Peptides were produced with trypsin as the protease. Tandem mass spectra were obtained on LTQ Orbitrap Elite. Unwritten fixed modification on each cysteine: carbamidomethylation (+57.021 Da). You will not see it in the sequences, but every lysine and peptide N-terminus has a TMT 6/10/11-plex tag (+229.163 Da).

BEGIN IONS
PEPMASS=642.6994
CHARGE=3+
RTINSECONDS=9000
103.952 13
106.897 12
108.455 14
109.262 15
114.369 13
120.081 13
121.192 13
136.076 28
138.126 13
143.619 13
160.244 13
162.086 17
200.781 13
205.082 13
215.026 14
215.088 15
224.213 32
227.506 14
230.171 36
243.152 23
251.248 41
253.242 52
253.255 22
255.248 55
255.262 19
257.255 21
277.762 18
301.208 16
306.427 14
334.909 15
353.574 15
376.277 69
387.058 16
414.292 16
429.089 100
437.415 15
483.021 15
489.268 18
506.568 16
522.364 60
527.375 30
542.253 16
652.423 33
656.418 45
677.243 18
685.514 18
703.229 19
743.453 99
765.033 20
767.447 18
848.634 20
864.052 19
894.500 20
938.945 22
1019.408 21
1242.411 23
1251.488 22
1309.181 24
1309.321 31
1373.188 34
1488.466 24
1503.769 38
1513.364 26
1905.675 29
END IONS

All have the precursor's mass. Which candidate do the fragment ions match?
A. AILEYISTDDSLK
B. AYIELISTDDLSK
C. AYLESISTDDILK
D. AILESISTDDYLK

D
How many b and y ions does each candidate match? 5 for A, 2 for B, 2 for C and 8 for D.

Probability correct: 0.99
Peak assignments: 376.277 is y1, 652.423 is y3, 767.447 is y4, 301.208 is b1, 414.292 is b2, 527.375 is b3, 656.418 is b4, 743.453 is b5, 136.076 is imm. Y, 230.171 is whole tag